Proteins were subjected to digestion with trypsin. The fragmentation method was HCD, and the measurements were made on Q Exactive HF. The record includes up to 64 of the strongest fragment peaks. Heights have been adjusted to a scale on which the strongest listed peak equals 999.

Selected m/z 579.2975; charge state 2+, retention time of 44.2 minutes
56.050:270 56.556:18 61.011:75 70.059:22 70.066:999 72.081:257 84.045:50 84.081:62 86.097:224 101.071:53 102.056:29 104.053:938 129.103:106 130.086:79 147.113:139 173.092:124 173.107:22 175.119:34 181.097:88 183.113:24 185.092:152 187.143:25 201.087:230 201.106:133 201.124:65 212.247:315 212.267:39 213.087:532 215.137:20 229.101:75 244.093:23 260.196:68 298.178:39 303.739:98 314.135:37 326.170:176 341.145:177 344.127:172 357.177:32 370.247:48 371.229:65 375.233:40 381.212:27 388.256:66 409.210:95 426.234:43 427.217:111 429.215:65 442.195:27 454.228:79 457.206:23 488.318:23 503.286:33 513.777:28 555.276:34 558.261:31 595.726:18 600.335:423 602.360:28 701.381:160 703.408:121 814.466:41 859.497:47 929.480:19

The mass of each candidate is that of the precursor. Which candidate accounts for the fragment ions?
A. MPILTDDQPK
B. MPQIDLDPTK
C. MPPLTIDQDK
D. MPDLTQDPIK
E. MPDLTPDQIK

E; MPDLTPDQIK. b and y ions that find a matching peak: 4 for A, 4 for B, 4 for C, 11 for D and 13 for E.

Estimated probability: 0.99
Annotation: 70.066 [Imm-P] | 104.053 [Imm-M] | 213.087 [int. PD] | 600.335 [y5] | 86.097 [Imm-L/I] | 341.145 [int. PDQ] | 326.170 [int. PDL] | 344.127 [b3] | 701.381 [y6] | 185.092 [int. PD-CO] | 147.113 [y1] | 201.106 [a2] | 427.217 [int. PDLT] | 129.103 [y1-H2O] | 130.086 [y1-NH3] | 454.228 [int. PDQI] | 229.101 [b2] | 260.196 [y2] | 388.256 [y3] | 371.229 [y3-NH3] | 429.215 [a4] | 84.081 [Imm-K-NH3] | 101.071 [Imm-Q] | 84.045 [Imm-Q-NH3] | 370.247 [y3-H2O] | 814.466 [y7] | 314.135 [int. TPD] | 503.286 [y4] | 357.177 [int. DQI] | 558.261 [b5] | 513.777 [y9++] | 442.195 [int. TPDQ] | 187.143 [int. LT-CO] | 244.093 [int. DQ] | 457.206 [b4] | 215.137 [int. LT] | 929.480 [y8]